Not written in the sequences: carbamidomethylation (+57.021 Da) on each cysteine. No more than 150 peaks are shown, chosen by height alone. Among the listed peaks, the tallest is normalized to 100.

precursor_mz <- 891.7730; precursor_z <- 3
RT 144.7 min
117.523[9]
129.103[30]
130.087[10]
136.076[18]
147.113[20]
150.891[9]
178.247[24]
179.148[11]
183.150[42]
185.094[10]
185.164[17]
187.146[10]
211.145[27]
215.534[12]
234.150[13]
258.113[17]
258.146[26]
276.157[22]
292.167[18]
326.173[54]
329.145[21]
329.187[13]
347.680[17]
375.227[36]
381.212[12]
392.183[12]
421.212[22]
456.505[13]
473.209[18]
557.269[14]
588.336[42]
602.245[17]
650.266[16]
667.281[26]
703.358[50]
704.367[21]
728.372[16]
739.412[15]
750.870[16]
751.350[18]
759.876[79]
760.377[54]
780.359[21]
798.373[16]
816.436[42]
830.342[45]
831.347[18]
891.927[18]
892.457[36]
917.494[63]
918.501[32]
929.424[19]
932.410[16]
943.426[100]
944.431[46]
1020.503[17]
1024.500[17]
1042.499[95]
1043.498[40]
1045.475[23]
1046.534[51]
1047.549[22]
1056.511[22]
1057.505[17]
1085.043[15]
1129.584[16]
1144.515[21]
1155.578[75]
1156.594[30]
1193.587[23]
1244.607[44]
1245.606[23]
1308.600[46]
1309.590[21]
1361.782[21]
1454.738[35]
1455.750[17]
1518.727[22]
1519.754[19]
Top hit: YKEMDYIVLPIDM[Oxidation]ETIDNVVEK
ID confidence: high
Next best: nothing close
PTMs: oxidation on M13 | Molecular formula: C119H189N25O40S2 | Monoisotopic mass: 2672.2965 Da | Precursor mass error: +0.2 ppm | Matched intensity: 72% | Cleavages seen: 17 of 21 | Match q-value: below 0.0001 | Observed mass: 2672.297 Da | Stretches of unproven order: Y1-K2, M4-D5, P10-I11, N18-V19
Peaks accounted for: 147.113 = y1 | 276.157 = y2 | 375.227 = y3 | 588.336 = y5 | 703.358 = y6 | 816.436 = y7 | 917.494 = y8 | 1046.534 = y9 | 1193.587 = y10 | 1308.600 = y11 | 1518.727 = y13 | 759.876 = y13^2 | 292.167 = b2 | 421.212 = b3 | 667.281 = b5 | 830.342 = b6 | 943.426 = b7 | 1042.499 = b8 | 1155.578 = b9 | 929.424 = b15^2 | 129.103 = y1-H2O | 130.087 = y1-NH3 | 258.146 = y2-H2O | 1129.584 = y10-CH4SO | 1244.607 = y11-CH4SO | 1454.738 = y13-CH4SO | 750.870 = y13-H2O^2 | 751.350 = y13-NH3^2 | 1024.500 = b8-H2O | 183.150 = LP-CO internal | 211.145 = LP internal | 326.173 = PID internal | 329.145 = DNV internal | 392.183 = DYI internal | 473.209 = PIDM[Oxidation] internal | 136.076 = Y immonium | 704.367 = y6 13C | 760.377 = y13^2 13C | 831.347 = b6 13C | 918.501 = y8 13C | 944.431 = b7 13C | 1043.498 = b8 13C | 1245.606 = y11-CH4SO 13C | 1455.750 = y13-CH4SO 13C

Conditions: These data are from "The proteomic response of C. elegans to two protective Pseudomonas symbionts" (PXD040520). The sample comes from Caenorhabditis elegans. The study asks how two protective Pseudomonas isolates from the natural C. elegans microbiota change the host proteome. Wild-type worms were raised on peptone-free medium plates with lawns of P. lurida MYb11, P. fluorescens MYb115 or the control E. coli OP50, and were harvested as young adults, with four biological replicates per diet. Conditions of this sample: material: whole body; genotype: wild type; treatment: Pseudomonas lurida MYb11; time: 12 h post L4 (young adult); medium: peptone-free medium plates. Protease used: trypsin. Setup: Orbitrap Fusion Lumos, HCD.